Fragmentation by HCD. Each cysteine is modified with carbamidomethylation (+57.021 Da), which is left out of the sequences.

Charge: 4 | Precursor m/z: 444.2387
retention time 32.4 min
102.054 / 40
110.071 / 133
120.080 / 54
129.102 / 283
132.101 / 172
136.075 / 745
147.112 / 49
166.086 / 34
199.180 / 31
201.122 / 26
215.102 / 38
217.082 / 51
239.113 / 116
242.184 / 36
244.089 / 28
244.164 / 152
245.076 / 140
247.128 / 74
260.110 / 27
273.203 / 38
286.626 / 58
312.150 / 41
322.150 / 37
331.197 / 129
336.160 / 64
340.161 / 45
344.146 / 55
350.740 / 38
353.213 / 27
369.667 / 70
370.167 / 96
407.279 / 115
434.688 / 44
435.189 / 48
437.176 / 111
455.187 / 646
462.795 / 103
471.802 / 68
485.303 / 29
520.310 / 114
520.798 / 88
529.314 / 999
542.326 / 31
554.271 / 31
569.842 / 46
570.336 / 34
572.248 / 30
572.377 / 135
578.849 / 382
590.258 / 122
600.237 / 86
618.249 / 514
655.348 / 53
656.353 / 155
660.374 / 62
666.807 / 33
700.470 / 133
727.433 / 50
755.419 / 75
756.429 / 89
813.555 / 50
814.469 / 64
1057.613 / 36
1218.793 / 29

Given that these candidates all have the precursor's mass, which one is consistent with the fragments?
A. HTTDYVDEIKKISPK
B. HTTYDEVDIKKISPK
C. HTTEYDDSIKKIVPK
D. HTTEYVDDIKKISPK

A, which is HTTDYVDEIKKISPK.

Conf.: very strong
Fragment assignments: y1 = 147.112 | y2 = 244.164 | y3 = 331.197 | y5 = 572.377 | y6 = 700.470 | y6²⁺ = 350.740 | y7 = 813.555 | y7²⁺ = 407.279 | y8²⁺ = 471.802 | y9 = 1057.613 | y9²⁺ = 529.314 | y9³⁺ = 353.213 | y10²⁺ = 578.849 | y11²⁺ = 660.374 | b2 = 239.113 | b3 = 340.161 | b4 = 455.187 | b5 = 618.249 | y1-H2O = 129.102 | y8-H2O²⁺ = 462.795 | y9-H2O²⁺ = 520.310 | y9-NH3²⁺ = 520.798 | y10-H2O²⁺ = 569.842 | y10-NH3²⁺ = 570.336 | b3-H2O = 322.150 | b4-H2O = 437.176 | b5-H2O = 600.237 | a5 = 590.258 | int. IS = 201.122 | int. VD = 215.102 | int. TD = 217.082 | int. IK = 242.184 | int. DE = 245.076 | int. VDE = 344.146 | immonium E = 102.054 | immonium H = 110.071 | immonium Y = 136.075